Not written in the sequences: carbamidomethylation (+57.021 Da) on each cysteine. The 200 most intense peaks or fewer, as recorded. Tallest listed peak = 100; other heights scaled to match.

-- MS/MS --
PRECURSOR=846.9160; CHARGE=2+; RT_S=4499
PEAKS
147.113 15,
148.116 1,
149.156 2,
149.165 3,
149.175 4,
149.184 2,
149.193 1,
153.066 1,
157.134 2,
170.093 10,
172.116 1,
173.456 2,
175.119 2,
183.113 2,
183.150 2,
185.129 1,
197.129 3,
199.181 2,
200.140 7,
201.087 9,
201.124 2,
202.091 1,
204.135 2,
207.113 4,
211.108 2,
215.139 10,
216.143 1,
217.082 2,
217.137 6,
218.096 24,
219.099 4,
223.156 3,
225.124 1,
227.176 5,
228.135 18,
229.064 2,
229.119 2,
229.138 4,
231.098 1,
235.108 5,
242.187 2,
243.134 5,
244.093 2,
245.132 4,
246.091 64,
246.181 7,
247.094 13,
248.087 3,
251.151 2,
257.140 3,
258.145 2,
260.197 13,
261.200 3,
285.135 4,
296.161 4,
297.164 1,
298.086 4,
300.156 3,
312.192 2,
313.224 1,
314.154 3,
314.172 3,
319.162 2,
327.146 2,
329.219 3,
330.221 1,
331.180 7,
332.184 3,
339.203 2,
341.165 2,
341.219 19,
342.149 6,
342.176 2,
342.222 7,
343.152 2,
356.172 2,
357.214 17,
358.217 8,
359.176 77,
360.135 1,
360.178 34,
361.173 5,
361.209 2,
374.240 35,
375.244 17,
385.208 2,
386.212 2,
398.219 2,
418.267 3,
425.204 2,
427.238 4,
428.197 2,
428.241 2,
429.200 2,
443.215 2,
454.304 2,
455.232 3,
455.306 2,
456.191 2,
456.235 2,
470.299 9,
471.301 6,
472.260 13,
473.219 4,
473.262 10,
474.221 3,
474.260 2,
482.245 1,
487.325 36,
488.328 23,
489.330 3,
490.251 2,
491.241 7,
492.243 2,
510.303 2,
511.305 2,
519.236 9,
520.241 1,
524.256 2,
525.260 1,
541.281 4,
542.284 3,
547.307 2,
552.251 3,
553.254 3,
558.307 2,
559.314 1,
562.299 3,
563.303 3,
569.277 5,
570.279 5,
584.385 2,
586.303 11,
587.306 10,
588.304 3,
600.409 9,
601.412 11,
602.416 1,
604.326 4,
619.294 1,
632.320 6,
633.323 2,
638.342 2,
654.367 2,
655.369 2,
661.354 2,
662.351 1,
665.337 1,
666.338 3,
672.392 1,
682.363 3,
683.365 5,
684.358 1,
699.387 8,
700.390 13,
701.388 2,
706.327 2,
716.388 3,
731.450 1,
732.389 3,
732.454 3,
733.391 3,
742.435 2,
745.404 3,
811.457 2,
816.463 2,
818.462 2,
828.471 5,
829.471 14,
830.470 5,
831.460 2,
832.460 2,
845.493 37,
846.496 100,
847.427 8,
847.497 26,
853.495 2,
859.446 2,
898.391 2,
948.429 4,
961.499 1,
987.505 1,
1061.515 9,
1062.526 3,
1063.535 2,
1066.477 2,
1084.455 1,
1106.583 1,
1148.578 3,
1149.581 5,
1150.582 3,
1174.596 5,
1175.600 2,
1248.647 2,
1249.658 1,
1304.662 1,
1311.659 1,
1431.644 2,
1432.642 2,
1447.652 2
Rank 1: YAFHILNQSEEDVK
Certainty: 90%
Mods: none; Calculated monoisotopic mass: 1691.8155 Da; Intensity explained: 9%; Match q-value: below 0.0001; Protein: Recombination protein RecR (recR, Q8RG96); Species: Fusobacterium nucleatum; Neutral mass: 1691.817 Da; Order taken from the database: Y1-A2
Assignments:
mz,ion
147.113,y1
1061.515,y9
519.236,b4
246.181,y2
491.241,a4
632.320,b5
235.108,b2
1174.596,y10
948.429,y8
207.113,a2
604.326,a5
1062.526,y9 13C
745.404,b6
1175.600,y10 13C
490.251,y4
1447.652,b12
706.327,y6
361.209,y3
633.323,b5 13C
859.446,b7
492.243,a4 13C
1063.535,y9 13C2
520.241,b4 13C
619.294,y5
148.116,y1 13C
1311.659,y11
987.505,b8
Another precursor seems to contribute: EIAEVSTEVANESAIK [z=2] - b2 243.134, y2 260.197, b3 314.172, y4 418.267, b4 443.215, b5 542.284, y5 547.307, y6 661.354, y7 732.389, y8 831.460, y11 1148.578

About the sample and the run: The sample derives from Fusobacterium nucleatum subsp. nucleatum ATCC 23726. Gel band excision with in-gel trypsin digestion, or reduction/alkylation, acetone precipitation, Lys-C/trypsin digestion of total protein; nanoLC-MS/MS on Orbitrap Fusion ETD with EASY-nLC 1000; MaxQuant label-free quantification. The sample: strain: ATCC 23726; material: cells; genome: NZ_CP028109.1. Protease used: trypsin. For these measurements the instrument was Orbitrap Fusion and fragmentation was done by HCD.